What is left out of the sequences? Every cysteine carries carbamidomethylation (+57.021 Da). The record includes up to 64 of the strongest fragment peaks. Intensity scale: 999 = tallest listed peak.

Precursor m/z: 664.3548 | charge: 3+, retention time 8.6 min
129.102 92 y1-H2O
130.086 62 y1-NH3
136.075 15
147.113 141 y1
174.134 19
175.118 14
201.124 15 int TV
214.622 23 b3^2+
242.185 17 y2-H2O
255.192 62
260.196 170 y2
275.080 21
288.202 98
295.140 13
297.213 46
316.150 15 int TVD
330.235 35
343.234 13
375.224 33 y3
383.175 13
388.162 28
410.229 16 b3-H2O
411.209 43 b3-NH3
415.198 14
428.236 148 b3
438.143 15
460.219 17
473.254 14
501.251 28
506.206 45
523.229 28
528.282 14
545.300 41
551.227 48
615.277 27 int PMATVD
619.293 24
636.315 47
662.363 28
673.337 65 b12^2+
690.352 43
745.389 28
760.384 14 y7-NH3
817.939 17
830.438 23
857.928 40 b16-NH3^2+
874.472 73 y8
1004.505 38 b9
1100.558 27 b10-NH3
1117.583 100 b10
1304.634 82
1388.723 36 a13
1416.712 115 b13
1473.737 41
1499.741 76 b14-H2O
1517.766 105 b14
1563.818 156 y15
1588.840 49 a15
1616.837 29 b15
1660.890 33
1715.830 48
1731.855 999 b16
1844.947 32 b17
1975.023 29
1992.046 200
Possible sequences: {"RRDPPNGPNLPMATVDIK": "near certain"}
PTMs: none; Calculated monoisotopic mass: 1990.0418 Da; Backbone bonds with an ion: 9 of 17; Order taken from the database: R1-D3, P4-N9, P11-M12

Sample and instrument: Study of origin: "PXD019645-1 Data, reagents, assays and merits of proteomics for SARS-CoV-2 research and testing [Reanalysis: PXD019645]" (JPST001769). Cleaved with trypsin. The spectra were recorded on Orbitrap Fusion Lumos.